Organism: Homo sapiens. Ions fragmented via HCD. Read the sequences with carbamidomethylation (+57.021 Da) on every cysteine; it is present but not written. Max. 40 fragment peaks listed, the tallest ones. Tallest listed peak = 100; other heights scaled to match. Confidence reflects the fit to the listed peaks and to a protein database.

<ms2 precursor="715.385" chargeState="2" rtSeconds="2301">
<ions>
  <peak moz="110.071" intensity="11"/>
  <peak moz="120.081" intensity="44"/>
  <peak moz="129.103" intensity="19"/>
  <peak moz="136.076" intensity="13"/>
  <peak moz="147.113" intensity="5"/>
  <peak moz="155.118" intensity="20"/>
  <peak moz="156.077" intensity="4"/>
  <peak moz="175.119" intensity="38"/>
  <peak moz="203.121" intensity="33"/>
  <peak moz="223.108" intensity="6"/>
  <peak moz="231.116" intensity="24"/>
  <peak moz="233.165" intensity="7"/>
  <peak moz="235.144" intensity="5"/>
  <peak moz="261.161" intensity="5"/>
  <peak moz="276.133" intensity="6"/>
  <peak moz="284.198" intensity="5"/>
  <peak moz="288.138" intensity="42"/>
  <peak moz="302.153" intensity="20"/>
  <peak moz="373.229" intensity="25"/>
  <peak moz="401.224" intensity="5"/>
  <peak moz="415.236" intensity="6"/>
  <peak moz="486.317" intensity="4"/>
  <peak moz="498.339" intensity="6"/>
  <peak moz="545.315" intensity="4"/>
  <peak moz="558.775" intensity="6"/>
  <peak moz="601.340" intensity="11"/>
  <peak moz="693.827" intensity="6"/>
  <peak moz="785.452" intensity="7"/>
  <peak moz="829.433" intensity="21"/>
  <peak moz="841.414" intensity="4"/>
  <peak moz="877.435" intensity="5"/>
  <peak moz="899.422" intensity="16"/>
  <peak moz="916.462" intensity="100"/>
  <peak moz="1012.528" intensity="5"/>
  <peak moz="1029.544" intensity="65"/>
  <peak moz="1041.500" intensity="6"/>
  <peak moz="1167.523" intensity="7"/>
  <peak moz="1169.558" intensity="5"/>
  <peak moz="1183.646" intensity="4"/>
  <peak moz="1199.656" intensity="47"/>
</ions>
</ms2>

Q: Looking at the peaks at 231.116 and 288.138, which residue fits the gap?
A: Subtraction gives 57.022, which matches the residue mass of glycine (G) (57.021).

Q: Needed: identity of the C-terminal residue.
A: R, arginine.

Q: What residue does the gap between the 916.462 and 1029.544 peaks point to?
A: A gap of 113.082 fits leucine or isoleucine (L/I), residue mass 113.084.

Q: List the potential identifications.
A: VMGLLSNNNQALR [0.99]

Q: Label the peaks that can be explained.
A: 175.119 y1 | 203.121 a2 | 231.116 b2 | 284.198 GLL internal | 288.138 b3 | 302.153 MGL internal | 373.229 a4 | 401.224 b4 | 415.236 MGLL internal | 601.340 b6 | 829.433 b8 | 899.422 y8-NH3 | 916.462 y8 | 1012.528 y9-NH3 | 1029.544 y9 | 1199.656 y11

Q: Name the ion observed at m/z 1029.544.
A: m/z 1029.544 is assigned as y9, that is, the last 9 residues (LSNNNQALR), charge 1+.